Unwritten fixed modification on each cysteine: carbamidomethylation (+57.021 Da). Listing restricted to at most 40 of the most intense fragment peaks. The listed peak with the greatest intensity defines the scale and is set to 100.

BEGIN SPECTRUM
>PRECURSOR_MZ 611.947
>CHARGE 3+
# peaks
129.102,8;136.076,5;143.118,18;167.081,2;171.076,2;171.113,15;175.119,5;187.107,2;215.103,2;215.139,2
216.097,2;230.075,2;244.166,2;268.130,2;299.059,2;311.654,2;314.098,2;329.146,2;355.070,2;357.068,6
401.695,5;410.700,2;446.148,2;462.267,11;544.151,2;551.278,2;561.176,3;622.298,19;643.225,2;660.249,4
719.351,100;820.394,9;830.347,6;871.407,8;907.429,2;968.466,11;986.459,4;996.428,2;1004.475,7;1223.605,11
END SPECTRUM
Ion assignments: y1+ +R at 175.12, y4+ +STV at 462.27, y5+ +C at 622.30, y5++ at 311.65, y6+ +P at 719.35, y7+ +T at 820.39, y7++ at 410.70, y8+ +S at 907.43, y9+ +P at 1004.48, b2+ +AV at 171.11, b8+ at 830.35, y7-H2O++ at 401.70, y9-H2O+ at 986.46, b10-H2O+ at 996.43, a2+ at 143.12, internal VD-CO at 187.11, internal VD at 215.10, internal NT at 216.10, internal DN at 230.08, internal VDN at 329.15
Leading candidate: AVVDNTDDPSTPCSTVR
How sure: almost certain, 99%
Monoisotopic mass: 1832.8211 Da
Intensity explained: 74%
Cleavages seen: 8 of 16
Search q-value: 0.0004
Source protein: OPT oligopeptide transporter (SMACR_03063, A0A8S8ZU29)
Position in protein: 143-159

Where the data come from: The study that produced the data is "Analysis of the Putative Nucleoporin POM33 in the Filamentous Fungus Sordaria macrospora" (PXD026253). The sample comes from Sordaria macrospora. Sample details: material: mycelium; medium: biomalt maize medium (BMM), liquid; time: 3 days growth; extract: anti-TagRFP-T pulldown, in-gel tryptic digest. Proteins were digested with trypsin. The instrument used was Q Exactive HF. The peak lists were processed by MaxQuant, which moves fragments of known charge to their 1+ m/z.